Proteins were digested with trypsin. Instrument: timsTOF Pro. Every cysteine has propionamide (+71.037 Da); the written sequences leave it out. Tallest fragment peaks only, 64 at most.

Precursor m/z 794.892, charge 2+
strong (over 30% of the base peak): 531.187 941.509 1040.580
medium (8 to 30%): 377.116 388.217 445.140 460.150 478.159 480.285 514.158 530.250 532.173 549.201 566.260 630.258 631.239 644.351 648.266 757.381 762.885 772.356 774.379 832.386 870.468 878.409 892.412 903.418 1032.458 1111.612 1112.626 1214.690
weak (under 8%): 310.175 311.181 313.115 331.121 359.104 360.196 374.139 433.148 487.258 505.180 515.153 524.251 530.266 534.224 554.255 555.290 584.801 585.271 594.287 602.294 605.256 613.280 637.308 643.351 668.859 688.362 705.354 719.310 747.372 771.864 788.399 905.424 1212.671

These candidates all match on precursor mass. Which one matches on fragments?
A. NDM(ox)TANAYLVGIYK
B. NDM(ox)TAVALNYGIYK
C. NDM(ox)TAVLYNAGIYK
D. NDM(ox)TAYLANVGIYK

Candidate B: NDM(ox)TAVALNYGIYK. Matched b and y ions by option: 8 for A, 15 for B, 10 for C and 8 for D.

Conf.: 0.99
Assigned peaks: 310.175 (y2), 313.115 (b3-64), 359.104 (b3-18), 377.116 (b3), 460.150 (b4-18), 478.159 (b4), 480.285 (y4), 531.187 (b5-18), 532.173 (b5-17), 549.201 (b5), 630.258 (b6-18), 631.239 (b6-17), 643.351 (y5), 648.266 (b6), 719.310 (b7), 757.381 (y6), 762.885 (p-64^2), 832.386 (b8), 870.468 (y7), 941.509 (y8), 1040.580 (y9), 1111.612 (y10), 1212.671 (y11)